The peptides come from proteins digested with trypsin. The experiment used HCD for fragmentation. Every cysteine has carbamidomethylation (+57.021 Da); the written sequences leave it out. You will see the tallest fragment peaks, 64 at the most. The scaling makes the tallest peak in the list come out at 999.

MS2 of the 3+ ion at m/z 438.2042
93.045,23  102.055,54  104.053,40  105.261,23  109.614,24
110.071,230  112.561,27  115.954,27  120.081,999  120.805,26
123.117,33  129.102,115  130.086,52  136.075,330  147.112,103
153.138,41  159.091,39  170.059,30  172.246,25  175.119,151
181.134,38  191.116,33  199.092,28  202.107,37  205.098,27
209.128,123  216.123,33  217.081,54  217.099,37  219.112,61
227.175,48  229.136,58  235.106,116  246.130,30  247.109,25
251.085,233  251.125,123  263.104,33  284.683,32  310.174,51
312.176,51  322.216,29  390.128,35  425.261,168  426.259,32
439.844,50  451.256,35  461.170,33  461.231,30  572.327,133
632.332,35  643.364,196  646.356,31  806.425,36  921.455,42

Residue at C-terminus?
The residue is arginine (R).

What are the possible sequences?
FDEN[Deamidated]YAFLHR, high, 99%

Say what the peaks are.
102.055 → imm E
110.071 → imm H
120.081 → imm F
136.075 → imm Y
175.119 → y1
191.116 → int. AF-CO
219.112 → int. AF
235.106 → a2
263.104 → b2
312.176 → y2
425.261 → y3
461.231 → y7++
572.327 → y4
643.364 → y5
806.425 → y6
921.455 → y7

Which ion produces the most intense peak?
Ion imm F is the peak at m/z 120.081: the immonium ion of phenylalanine.

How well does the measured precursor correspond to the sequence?
Taking 438.2034 as the calculated m/z, the error equals +1.8 ppm.

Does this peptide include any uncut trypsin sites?
No.